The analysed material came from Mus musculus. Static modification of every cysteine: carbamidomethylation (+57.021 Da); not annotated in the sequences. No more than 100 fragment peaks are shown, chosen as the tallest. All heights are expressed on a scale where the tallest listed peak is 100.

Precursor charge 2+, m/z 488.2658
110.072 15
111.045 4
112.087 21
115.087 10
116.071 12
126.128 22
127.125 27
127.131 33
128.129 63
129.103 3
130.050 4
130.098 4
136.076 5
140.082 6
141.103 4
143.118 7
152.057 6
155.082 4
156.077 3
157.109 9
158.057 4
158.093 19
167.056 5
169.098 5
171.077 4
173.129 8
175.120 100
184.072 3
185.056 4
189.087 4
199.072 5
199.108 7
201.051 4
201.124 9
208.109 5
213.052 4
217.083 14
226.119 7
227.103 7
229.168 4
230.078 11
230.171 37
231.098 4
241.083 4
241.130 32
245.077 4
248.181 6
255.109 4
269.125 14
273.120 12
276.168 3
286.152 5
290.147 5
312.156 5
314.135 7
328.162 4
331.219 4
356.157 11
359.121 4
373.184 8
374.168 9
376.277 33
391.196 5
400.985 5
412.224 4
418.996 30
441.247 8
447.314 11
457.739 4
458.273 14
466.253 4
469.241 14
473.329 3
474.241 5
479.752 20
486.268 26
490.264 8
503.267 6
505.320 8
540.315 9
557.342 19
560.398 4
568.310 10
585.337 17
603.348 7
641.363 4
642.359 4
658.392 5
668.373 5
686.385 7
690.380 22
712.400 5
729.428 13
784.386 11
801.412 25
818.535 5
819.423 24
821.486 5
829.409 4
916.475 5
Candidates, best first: {"RESLVTN(deam)R": 0.99}
Formula: C39H70N14O15
Calculated monoisotopic mass: 974.5145 Da
Backbone bonds with an ion: 7 of 7
Protein match: EF-hand calcium-binding domain-containing protein 14 (Efcab14, Q8BGQ6)
Order not fixed by the main ion series: none
Ions assigned: 175.120 (y1), 290.147 (y2), 391.196 (y3), 490.264 (y4), 603.348 (y5), 690.380 (y6), 819.423 (y7), 286.152 (b2), 373.184 (b3), 486.268 (b4), 585.337 (b5), 686.385 (b6), 801.412 (b7), 157.109 (y1-H2O), 158.093 (y1-NH3), 273.120 (y2-NH3), 374.168 (y3-NH3), 269.125 (b2-NH3), 356.157 (b3-NH3), 469.241 (b4-NH3), 568.310 (b5-NH3), 668.373 (b6-H2O), 784.386 (b7-NH3), 458.273 (a4), 557.342 (a5), 658.392 (a6), 479.752 (parent-NH3^2), 112.087 (immonium R-NH3)